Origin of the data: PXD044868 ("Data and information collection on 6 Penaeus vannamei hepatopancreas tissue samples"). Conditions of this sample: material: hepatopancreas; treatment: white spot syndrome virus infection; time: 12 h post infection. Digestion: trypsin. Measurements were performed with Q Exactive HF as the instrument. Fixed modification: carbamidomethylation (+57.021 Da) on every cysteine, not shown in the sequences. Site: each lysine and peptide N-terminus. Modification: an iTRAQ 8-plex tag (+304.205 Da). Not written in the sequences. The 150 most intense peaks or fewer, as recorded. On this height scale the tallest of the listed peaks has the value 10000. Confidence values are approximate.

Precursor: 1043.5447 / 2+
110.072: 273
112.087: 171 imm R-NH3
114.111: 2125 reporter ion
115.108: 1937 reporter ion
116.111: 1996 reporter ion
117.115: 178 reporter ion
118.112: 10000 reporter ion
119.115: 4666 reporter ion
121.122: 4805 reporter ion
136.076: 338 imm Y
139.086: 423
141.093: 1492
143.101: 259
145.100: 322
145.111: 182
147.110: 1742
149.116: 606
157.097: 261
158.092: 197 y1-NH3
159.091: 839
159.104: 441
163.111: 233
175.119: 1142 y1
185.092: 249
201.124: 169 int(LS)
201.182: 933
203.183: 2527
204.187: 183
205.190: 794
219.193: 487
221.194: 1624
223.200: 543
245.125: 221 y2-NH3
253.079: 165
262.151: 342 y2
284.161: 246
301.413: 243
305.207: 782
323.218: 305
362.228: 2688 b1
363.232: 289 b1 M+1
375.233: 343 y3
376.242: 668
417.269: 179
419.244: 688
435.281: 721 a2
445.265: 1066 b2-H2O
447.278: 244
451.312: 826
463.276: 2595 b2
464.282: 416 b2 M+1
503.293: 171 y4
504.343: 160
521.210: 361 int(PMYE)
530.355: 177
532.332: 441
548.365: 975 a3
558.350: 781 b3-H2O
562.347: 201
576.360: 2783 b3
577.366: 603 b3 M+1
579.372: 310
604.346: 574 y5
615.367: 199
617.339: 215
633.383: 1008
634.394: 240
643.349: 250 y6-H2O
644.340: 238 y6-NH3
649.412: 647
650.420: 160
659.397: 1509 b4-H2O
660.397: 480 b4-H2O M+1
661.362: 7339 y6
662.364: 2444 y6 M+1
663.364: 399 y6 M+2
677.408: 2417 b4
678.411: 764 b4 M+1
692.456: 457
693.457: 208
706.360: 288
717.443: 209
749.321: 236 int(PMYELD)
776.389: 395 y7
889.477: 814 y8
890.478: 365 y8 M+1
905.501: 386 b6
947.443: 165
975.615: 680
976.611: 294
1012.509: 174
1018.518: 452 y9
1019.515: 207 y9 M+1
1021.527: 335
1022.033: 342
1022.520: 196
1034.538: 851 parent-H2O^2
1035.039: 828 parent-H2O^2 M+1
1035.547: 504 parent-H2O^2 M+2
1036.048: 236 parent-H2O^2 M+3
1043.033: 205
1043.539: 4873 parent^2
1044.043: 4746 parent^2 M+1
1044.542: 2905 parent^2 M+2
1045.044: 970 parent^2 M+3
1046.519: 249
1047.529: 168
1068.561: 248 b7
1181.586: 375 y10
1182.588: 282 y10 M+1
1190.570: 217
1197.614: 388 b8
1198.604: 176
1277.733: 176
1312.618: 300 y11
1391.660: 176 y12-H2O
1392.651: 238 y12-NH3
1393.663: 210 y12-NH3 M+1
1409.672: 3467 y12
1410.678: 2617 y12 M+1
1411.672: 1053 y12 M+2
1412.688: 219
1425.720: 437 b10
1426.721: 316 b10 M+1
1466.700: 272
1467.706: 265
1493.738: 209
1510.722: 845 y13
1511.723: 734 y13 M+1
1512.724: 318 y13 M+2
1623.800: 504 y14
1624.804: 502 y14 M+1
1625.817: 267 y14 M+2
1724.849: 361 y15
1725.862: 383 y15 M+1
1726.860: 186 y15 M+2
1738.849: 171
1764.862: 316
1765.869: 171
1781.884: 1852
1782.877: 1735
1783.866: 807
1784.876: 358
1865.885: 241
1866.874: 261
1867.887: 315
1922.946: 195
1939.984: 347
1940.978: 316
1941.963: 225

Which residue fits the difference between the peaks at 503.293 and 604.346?
Gap of 101.053 observed, consistent with residue mass 101.048 for threonine (T).

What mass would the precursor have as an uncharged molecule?
It is 2085.075 Da, since (m/z − 1.00728) × 2 gives that value.

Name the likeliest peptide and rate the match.
GTLTPMYELDGTQLSR
Estimated confidence: confident, 99%

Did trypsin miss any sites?
Count: 0.

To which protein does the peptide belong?
Adenosine deaminase (C7M84_016424, A0A3R7LX68), residues 59 to 74.